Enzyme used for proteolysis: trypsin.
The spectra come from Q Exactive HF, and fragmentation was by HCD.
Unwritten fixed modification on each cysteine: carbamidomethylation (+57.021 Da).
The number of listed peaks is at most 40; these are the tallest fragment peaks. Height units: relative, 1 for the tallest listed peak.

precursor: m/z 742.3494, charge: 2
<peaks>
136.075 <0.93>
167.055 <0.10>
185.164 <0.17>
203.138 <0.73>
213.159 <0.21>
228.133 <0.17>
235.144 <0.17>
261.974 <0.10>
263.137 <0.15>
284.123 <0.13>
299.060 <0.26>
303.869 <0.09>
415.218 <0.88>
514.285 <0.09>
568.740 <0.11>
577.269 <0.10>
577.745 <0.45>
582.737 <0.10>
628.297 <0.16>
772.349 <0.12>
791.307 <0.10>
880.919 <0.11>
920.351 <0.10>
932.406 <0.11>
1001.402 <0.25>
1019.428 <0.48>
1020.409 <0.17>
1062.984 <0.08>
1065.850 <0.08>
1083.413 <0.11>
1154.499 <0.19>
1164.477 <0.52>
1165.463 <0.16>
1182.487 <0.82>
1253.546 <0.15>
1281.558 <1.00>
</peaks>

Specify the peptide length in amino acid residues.
Residues: 13.

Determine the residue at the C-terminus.
A, alanine.

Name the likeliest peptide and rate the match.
{"VYDLHGSCSYVLA": 0.99}

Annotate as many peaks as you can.
y2 (203.138) | b2 (263.137) | b5 (628.297) | b7 (772.349) | b8 (932.406) | b9 (1019.428) | b10 (1182.487) | b11 (1281.558) | b9-H2O (1001.402) | b10-H2O (1164.477) | b10-H2O 2+ (582.737) | a2 (235.144) | a10 (1154.499) | int. VL-CO (185.164) | int. VL (213.159) | immonium Y (136.075)

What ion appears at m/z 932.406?
m/z 932.406 represents b8, namely the first 8 residues (VYDLHGSC), charge 1+.

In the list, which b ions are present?
b2, b5, b7, b8, b9, b10 and b11.

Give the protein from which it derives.
Mucin-2 (Fcgbp, E9Q9C6, Mus musculus), residues 2049 to 2061.